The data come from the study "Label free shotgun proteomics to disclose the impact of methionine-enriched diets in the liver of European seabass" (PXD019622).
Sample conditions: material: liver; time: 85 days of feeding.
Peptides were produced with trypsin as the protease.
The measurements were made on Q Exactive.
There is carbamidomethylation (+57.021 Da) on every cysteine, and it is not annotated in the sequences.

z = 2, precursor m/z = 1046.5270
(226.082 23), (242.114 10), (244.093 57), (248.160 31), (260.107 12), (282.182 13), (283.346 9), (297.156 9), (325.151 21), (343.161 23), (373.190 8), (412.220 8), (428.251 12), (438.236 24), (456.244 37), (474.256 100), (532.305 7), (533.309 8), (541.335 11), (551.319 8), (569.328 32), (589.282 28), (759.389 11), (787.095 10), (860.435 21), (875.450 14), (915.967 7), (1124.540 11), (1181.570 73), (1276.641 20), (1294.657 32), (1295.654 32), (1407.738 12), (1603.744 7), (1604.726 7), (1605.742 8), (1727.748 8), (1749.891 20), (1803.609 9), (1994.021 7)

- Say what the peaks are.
  248.160 -> y2+, 474.256 -> y4+, 589.282 -> y5+, 759.389 -> y7+, 860.435 -> y8+, 1124.540 -> y10+, 1181.570 -> y11+, 1294.657 -> y12+, 1407.738 -> y13+, 1749.891 -> y17+, 875.450 -> y17++, 244.093 -> b2+, 343.161 -> b3+, 456.244 -> y4-H2O+, 1276.641 -> y12-H2O+, 226.082 -> b2-H2O+, 325.151 -> b3-H2O+, 242.114 -> int. PSG, 569.328 -> int. PSGTLI, 1295.654 -> y12+ 13C

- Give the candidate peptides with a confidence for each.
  {"ENVPSGTLIGTYTAVDPETK": 0.99}

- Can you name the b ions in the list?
  b2 and b3.

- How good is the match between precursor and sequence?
  Theory gives m/z 1046.5259; the error is then +1.1 ppm.